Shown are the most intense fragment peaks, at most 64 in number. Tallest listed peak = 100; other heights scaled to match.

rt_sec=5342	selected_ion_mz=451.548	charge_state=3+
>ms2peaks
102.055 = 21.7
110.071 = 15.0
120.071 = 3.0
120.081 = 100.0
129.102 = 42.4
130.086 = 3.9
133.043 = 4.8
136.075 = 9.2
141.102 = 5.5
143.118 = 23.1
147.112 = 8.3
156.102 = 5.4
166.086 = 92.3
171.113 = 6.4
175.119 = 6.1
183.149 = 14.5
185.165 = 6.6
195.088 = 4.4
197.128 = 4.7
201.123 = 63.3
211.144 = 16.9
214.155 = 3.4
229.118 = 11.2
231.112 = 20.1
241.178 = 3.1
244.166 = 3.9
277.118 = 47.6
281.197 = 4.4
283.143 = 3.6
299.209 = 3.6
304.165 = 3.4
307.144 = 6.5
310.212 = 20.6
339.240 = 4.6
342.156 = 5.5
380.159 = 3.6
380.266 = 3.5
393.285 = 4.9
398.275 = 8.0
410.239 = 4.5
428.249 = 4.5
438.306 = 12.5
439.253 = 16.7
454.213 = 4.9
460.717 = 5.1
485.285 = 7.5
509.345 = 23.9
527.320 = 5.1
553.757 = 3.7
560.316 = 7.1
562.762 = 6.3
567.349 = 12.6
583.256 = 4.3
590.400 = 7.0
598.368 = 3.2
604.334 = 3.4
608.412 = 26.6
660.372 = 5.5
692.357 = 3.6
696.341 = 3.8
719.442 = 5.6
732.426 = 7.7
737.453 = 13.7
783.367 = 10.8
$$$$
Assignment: DIFGHSLEFC(cam)K
Reliability: 0.99
Runners-up: none in contention
Mods: carbamidomethylation on C10
Elemental formula: C61H89N15O18S
Monoisotopic mass: 1351.6231 Da
Backbone bonds with an ion: 8 of 10
Neutral mass: 1351.622 Da
Residues whose order the peaks leave open: D1-I2, F3-G4
Assigned peaks: E immonium (102.06), H immonium (110.07), F immonium (120.08), y1-H2O (129.10), y1-NH3 (130.09), C(cam) immonium (133.04), y1 (147.11), a2 (201.12), b2 (229.12), y2 (307.14), internal FGH (342.16), y3 (454.21), y7++ (460.72), y9-H2O++ (553.76), y9++ (562.76), y4 (583.26), y5 (696.34), y6 (783.37)

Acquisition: Protein cleavage by trypsin. MS2 fragmentation method: HCD.